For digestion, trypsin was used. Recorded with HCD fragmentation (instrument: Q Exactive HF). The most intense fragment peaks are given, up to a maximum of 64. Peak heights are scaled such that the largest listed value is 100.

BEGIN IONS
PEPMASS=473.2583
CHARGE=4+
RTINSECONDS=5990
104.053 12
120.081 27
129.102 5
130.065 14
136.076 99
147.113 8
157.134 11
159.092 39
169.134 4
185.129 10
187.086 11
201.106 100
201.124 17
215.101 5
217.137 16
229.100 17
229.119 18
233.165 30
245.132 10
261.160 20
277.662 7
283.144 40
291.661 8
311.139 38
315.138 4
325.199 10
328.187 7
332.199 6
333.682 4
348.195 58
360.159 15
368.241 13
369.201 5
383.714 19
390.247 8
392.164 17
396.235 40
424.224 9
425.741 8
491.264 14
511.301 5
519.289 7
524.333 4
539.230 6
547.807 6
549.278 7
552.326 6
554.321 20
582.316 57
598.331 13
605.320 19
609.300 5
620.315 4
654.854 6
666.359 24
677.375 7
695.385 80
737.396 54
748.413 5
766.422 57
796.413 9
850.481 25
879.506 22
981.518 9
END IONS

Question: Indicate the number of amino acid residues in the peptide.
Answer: The peptide is 16 residues long.

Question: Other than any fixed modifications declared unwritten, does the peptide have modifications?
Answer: No modification to report.

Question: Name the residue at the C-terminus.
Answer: The residue is lysine (K).

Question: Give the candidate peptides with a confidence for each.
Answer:
1. RPAAWVDLMIAFESRK | 99%

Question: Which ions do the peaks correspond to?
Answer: immonium M = 104.05, immonium F = 120.08, y1-18 = 129.10, y1 = 147.11, immonium W = 159.09, b5(2+) = 291.66, b3 = 325.20, internal VDL = 328.19, internal IAF = 332.20, y5(2+) = 333.68, internal DLM = 360.16, a4 = 368.24, y6(2+) = 369.20, y3 = 390.25, b4 = 396.24, y7(2+) = 425.74, y8(2+) = 491.26, y4 = 519.29, y9(2+) = 547.81, a5 = 554.32, b5 = 582.32, y10(2+) = 605.32, y11(2+) = 654.85, y5 = 666.36, y6 = 737.40, b7 = 796.41, y7 = 850.48, y8 = 981.52

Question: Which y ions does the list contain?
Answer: y1, y3, y4, y5, y6, y7, y8, y9, y10 and y11.

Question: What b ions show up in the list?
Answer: b3, b4, b5 and b7.

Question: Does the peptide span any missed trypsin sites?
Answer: Yes; the enzyme missed 1, after R15.